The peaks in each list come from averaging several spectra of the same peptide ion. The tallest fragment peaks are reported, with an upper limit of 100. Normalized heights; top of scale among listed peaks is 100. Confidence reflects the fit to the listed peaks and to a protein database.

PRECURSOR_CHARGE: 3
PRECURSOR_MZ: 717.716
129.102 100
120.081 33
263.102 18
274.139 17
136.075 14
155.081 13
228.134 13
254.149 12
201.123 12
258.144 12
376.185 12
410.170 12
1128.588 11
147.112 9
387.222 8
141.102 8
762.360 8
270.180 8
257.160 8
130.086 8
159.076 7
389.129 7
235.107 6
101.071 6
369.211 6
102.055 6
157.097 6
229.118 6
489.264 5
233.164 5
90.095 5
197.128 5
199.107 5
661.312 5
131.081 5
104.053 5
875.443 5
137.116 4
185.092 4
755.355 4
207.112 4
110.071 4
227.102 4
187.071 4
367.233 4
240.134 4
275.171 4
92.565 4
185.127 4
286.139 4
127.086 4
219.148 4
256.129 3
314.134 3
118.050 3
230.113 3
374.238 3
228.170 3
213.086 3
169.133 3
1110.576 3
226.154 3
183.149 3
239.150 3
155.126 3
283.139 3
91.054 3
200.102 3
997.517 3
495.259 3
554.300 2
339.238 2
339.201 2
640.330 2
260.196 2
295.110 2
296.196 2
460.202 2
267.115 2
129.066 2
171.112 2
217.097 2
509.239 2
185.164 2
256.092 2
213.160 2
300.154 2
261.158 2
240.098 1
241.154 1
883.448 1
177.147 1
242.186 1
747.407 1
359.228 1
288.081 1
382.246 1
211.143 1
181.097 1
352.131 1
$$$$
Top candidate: [Carboxymethyl]-SKIFDFVKPGVITGDDVQK
Estimated probability: 99%
Mods: carboxymethylation on the N-terminus
Molecular formula: C98H155N23O31
Calculated monoisotopic mass: 2150.1259 Da
Intensity explained: 54%
Backbone bonds with an ion: 10 of 18
Protein match: Fructose-bisphosphate aldolase class 2 (fbaA, P0AB71)
Order taken from the database: S1-K2, F4-K8, P9-V11, G14-D15
Explained peaks: 129.102 [y1-H2O]; 120.081 [imm(F)]; 274.139 [b2]; 254.149 [int(PGV)]; 258.144 [y2-NH3]; 376.185 [int(IFD)]; 410.170 [int(FDF)]; 1128.588 [y11]; 147.112 [y1]; 387.222 [b3]; 762.360 [y7]; 270.180 [int(GVI)]; 257.160 [y2-H2O]; 130.086 [y1-NH3]; 389.129 [int(TGDD)]; 101.071 [imm(Q)]; 369.211 [b3-H2O]; 489.264 [y4]; 661.312 [y6]; 875.443 [y8]; 367.233 [int(PGVI)]; 275.171 [y2]; 256.129 [b2-H2O]; 118.050 [a1]; 374.238 [y3]; 1110.576 [y11-H2O]; 509.239 [int(FDFV)]; 359.228 [a3]; 288.081 [int(GDD)]; 382.246 [int(VKPG)]

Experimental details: Species: Escherichia coli. Which fragmentation method? HCD.